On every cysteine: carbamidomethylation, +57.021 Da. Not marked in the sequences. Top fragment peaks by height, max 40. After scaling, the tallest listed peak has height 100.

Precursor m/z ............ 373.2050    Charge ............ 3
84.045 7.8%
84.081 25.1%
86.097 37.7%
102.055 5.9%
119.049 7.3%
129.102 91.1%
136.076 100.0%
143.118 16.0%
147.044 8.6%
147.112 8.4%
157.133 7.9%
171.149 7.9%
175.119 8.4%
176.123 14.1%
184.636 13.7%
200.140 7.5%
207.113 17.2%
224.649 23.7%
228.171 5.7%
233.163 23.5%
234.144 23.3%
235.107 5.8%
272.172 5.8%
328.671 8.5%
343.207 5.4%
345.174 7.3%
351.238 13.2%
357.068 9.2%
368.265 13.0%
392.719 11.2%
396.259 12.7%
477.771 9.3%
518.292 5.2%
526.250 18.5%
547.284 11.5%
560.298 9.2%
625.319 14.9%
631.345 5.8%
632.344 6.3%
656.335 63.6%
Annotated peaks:
y1 +R 175.119
y2 +P 272.172
y3 +A 343.207
y6 +PSE 656.335
y6++ 328.671
y7++ +K 392.719
y9++ +AV 477.771
b2 +YA 235.107
a2 207.113
internal AVKP 396.259
Imm-E-H2O 84.045
Imm-K-NH3 84.081
Imm-E 102.055
Imm-Y 136.076
Candidates, best first:
1. YAVKPSEAPR (high, 99%)
PTMs: none
Formula: C50H80N14O15
Share of listed intensity explained: 41%
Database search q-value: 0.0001
Precursor neutral mass: 1116.593 Da

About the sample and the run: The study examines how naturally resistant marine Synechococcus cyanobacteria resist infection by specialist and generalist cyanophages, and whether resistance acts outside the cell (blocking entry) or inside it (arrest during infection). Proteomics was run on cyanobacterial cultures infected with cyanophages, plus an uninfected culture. Recorded for this sample: organism: Synechococcus; treatment: cyanophage infection. Proteins were subjected to digestion with trypsin. For these measurements the instrument was Q Exactive and fragmentation was done by HCD.